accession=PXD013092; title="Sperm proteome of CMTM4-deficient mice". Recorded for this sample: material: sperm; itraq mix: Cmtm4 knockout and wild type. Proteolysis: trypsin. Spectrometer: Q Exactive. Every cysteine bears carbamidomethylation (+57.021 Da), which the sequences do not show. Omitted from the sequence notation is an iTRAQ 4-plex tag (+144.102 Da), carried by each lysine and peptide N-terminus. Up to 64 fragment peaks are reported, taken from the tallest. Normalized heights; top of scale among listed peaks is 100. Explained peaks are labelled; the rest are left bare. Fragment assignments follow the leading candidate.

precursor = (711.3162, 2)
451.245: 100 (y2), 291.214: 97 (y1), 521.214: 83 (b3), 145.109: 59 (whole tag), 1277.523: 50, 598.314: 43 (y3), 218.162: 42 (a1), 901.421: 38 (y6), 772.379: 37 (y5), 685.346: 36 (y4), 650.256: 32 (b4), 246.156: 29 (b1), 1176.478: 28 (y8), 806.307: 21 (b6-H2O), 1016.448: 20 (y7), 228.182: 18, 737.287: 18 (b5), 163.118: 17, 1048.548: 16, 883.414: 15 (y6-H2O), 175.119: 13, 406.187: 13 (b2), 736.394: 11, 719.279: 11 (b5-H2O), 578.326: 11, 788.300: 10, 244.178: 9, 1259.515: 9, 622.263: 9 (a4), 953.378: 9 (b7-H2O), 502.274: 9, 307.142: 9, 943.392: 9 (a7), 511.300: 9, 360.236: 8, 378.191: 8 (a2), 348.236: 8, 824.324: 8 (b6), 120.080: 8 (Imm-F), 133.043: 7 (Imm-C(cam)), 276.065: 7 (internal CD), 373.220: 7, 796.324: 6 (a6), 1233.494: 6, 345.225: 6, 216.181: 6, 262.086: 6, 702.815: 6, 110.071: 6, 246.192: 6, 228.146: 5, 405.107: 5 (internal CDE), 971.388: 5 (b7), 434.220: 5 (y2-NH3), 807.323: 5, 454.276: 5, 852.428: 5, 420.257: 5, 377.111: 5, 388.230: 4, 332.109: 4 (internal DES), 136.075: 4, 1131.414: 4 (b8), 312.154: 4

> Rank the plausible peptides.
TCDESSFCK
P(correct): 0.99

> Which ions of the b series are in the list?
b1, b2, b3, b4, b5, b6, b7 and b8.

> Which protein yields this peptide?
Neutral alpha-glucosidase AB (Ganab, Q8BHN3), residues 40 to 48.